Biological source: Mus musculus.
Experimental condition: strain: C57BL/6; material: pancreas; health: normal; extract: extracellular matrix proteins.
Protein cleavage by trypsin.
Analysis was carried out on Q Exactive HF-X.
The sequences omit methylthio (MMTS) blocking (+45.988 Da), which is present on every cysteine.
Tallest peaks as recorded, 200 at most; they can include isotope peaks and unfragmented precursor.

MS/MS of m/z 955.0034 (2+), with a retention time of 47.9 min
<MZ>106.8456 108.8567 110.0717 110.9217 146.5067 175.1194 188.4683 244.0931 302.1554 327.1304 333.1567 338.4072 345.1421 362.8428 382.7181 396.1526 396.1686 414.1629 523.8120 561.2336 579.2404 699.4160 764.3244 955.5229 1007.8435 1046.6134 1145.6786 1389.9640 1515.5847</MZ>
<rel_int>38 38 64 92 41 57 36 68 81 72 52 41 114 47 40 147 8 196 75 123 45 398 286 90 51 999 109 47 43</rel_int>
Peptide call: [+27.9949]-ASGTSFNAVPLHPNTVLR
Posterior probability: 0.40
Not ruled out: anything else (0.60)
Assignments: y1 at 175.1194 | y6 at 699.4160 | y9 at 1046.6134 | y9^2+ at 523.8120 | y10 at 1145.6786 | b3 at 244.0931 | b4 at 345.1421 | b6 at 579.2404 | b8 at 764.3244 | b4-H2O at 327.1304 | b5-H2O at 414.1629 | b6-H2O at 561.2336 | FNA internal at 333.1567 | imm. H at 110.0717